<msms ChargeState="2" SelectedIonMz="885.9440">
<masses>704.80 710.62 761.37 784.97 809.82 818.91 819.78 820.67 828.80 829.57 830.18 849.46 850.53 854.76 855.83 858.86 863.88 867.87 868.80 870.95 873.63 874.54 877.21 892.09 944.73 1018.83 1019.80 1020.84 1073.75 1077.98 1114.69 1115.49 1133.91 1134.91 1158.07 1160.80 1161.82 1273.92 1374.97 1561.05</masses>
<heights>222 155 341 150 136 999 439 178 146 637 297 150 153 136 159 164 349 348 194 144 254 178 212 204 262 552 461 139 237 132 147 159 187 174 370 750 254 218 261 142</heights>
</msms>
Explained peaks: 710.62 is y(6) | 829.57 is y(15)++ | 873.63 is y(7) | 874.54 is y(7) 13C | 877.21 is precursor-H2O++ | 944.73 is y(8) | 1073.75 is y(9) | 1160.80 is y(10) | 1161.82 is y(10) 13C | 1273.92 is y(11) | 1374.97 is y(12) | 1561.05 is y(14)
Peptide: LPGETISEAYTLEYGK 0.99
Formula: C80H123N17O28 | Calculated monoisotopic mass: 1769.8723 Da | Error: +0.6 ppm | Bonds covered: 9 of 15 | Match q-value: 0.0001

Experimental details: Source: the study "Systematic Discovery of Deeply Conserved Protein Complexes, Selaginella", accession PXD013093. The sample analysed here came from Selaginella moellendorffii. Cleaved with trypsin. Instrument: Orbitrap Fusion Lumos. MS2 resolution: low (0.5 m/z tolerance).